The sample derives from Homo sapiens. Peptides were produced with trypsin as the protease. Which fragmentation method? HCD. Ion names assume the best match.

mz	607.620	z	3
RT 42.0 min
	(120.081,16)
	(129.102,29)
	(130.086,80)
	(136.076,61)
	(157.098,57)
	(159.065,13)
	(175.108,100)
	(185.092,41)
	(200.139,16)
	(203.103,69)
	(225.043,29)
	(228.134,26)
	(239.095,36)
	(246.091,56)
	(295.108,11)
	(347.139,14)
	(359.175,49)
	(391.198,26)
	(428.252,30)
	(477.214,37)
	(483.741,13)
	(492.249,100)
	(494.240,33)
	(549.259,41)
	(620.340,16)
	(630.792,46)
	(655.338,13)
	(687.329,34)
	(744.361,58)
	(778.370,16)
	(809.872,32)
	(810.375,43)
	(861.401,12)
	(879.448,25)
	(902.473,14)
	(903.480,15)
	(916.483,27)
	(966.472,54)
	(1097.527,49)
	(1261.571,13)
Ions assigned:
  492.249 y_4
  620.340 y_5
  879.448 y_7
  966.472 y_8
  483.741 y_8^2
  1097.527 y_9
  549.259 y_9^2
  630.792 y_10^2
  687.329 y_11^2
  744.361 y_12^2
  809.872 y_13^2
  203.103 b_2
  129.102 y_1-H2O
  130.086 y_1-NH3
  428.252 y_4-CH4SO
  902.473 y_8-CH4SO
  655.338 y_11-CH4SO^2
  185.092 b_2-H2O
  175.108 a_2
  200.139 internal-NL-CO
  228.134 internal-NL
  246.091 internal-MN
  295.108 internal-YM
  347.139 internal-TMN
  359.175 internal-MNL
  391.198 internal-NLY
  136.076 immonium Y
  810.375 y_13^2 13C
  903.480 y_8-CH4SO 13C
Sequences that fit:
1. TTMNLYMSMQKPM[+15.9949]TK [99%]
PTMs: oxidation on M13
Molecular formula: C76H129N19O24S4
Intensity explained: 80%
Bond coverage: 9 of 14
Precursor neutral mass: 1819.838 Da
Order not fixed by the main ion series: M9-Q10, P12-K15